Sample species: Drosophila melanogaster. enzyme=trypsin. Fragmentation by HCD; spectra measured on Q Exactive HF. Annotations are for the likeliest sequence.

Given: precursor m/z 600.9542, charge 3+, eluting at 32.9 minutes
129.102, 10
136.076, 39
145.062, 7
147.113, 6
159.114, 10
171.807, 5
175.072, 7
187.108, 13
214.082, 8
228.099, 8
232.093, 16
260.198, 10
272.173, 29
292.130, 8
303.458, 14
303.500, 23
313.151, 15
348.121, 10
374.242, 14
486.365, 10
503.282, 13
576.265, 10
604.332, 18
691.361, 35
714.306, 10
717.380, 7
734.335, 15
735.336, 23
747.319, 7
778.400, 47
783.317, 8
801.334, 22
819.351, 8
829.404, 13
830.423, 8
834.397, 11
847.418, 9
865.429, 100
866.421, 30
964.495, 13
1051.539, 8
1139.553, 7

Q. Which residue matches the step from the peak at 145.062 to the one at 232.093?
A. The distance between the peaks is 87.031, which fits the residue mass of serine (S), 87.032.

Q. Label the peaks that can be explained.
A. 147.113 is y1+, 260.198 is y2+, 374.242 is y3+, 503.282 is y4+, 604.332 is y5+, 691.361 is y6+, 778.400 is y7+, 865.429 is y8+, 964.495 is y9+, 1051.539 is y10+, 145.062 is b2+, 232.093 is b3+, 576.265 is b7+, 129.102 is y1-H2O+, 847.418 is y8-H2O+, 214.082 is b3-H2O+, 313.151 is b4-H2O+, 819.351 is b10-H2O+, 159.114 is int(SV-CO), 175.072 is int(SS), 187.108 is int(SV)

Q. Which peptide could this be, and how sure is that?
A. SGSVSSASSSVSSSTENLK
Match confidence: 0.99
Could also be: none